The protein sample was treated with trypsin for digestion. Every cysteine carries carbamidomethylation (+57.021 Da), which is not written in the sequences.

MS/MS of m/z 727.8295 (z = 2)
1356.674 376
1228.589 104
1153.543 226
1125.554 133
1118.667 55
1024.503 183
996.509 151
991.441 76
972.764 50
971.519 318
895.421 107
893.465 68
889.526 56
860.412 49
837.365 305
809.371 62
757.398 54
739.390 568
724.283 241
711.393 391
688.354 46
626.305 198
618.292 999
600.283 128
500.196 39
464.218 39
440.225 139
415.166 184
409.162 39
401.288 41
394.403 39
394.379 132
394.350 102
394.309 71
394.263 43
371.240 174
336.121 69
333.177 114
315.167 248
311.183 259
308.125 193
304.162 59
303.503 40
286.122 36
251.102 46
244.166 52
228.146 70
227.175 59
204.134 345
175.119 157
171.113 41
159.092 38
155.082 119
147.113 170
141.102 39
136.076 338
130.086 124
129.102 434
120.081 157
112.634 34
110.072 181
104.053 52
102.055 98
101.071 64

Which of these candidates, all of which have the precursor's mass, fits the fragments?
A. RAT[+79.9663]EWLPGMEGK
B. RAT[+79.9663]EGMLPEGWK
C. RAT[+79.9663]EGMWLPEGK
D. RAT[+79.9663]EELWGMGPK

Which one? A, RAT[+79.9663]EWLPGMEGK. b and y ions matched in the spectrum: 10 for A, 3 for B, 5 for C and 4 for D.

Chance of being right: 99%
Explained peaks:
E immonium	102.055
M immonium	104.053
y1-H2O	129.102
y1-NH3	130.086
y1	147.113
internal PG	155.082
W immonium	159.092
y2	204.134
b2	228.146
internal PGM	286.122
b3-H3PO4	311.183
y3-H2O	315.167
y3	333.177
b3	409.162
internal PGME	415.166
b4-H3PO4	440.225
y4	464.218
y6-H2O	600.283
y6	618.292
b5-H3PO4	626.305
b5	724.283
b6-H3PO4	739.390
a6	809.371
b6	837.365
b8-H3PO4	893.465
b8	991.441
b9-H3PO4	1024.503
b10-H3PO4	1153.543